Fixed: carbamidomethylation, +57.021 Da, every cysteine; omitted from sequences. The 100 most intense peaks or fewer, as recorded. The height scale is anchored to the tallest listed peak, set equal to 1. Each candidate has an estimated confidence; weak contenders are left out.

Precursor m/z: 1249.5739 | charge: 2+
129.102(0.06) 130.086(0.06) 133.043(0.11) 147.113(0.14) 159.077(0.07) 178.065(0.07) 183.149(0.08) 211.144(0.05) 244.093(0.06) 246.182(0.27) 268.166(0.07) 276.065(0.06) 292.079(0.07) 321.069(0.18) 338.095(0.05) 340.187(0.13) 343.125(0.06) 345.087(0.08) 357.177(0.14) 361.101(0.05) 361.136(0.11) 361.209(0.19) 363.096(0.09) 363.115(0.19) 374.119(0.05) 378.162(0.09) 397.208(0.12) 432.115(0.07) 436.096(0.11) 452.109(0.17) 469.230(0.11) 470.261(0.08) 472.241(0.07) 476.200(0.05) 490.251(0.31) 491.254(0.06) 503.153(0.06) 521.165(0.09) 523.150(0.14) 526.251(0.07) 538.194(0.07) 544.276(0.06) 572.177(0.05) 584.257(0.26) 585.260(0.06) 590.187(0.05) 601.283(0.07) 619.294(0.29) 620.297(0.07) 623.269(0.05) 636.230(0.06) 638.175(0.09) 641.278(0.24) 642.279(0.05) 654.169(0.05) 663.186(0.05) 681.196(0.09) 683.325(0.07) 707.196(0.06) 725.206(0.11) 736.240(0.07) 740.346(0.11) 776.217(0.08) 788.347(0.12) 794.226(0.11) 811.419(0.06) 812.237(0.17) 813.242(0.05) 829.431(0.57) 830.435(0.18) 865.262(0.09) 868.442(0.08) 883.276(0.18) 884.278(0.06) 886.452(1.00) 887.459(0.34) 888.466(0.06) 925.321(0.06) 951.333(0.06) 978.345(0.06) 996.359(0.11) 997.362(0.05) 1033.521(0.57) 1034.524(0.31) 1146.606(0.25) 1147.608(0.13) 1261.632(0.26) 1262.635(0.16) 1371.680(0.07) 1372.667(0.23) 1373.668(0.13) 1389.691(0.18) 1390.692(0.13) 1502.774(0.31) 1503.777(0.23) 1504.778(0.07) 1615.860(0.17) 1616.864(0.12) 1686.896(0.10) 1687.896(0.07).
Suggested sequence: ASSDCCMALLQDIFGPLEEDVK
Conf.: 0.99
PTMs: only the fixed ones | Chemical formula: C105H168N26O38S3 | Theoretical neutral mass: 2497.1175 Da | Cleavages seen: 18 of 21 | Source protein: Guanylate-binding protein 2 (GBP2, P32456)
Marked peaks:
y1-H2O 129.102
y1-NH3 130.086
imm C(cam) 133.043
y1 147.113
b2 159.077
int. PL-CO 183.149
int. PL 211.144
int. QD 244.093
y2 246.182
int. GPL 268.166
int. DC 276.065
int. CM 292.079
int. CC 321.069
int. PLE 340.187
b4-H2O 343.125
int. SDC-H2O 345.087
int. LQD 357.177
b4 361.136
y3 361.209
int. SDC 363.096
int. CMA 363.115
int. EED 374.119
int. GPLE 397.208
int. DCC 436.096
int. CCM 452.109
int. PLEE 469.230
int. LLQD 470.261
y4-H2O 472.241
int. CMAL 476.200
y4 490.251
y4 iso1 491.254
b5-H2O 503.153
b5 521.165
int. CCMA 523.150
int. PLEED 584.257
int. PLEED iso1 585.260
y5-H2O 601.283
y5 619.294
y5 iso1 620.297
b6-H2O 663.186
b6 681.196
int. PLEEDV 683.325
b7-H2O 794.226
y7-H2O 811.419
b7 812.237
b7 iso1 813.242
y7 829.431
y7 iso1 830.435
b8-H2O 865.262
y8-H2O 868.442
b8 883.276
b8 iso1 884.278
y8 886.452
y8 iso1 887.459
y8 iso2 888.466
b9-H2O 978.345
b9 996.359
b9 iso1 997.362
y9 1033.521
y9 iso1 1034.524
y10 1146.606
y10 iso1 1147.608
y11 1261.632
y11 iso1 1262.635
y12-H2O 1371.680
y12-NH3 1372.667
y12-NH3 iso1 1373.668
y12 1389.691
y12 iso1 1390.692
y13 1502.774
y13 iso1 1503.777
y13 iso2 1504.778
y14 1615.860
y14 iso1 1616.864
y15 1686.896
y15 iso1 1687.896

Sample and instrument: Sample source (organism): Homo sapiens. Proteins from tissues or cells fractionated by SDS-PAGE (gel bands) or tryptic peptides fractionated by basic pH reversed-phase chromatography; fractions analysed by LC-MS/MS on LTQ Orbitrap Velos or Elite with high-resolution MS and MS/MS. Sample conditions: clinical group: histologically normal; time: adult; material: rectum; extract: basic reversed-phase peptide fractionation; method: basic reversed-phase fractionation, LTQ Orbitrap Elite; fraction: 20. Proteolytic enzyme: trypsin. Frag. method: HCD.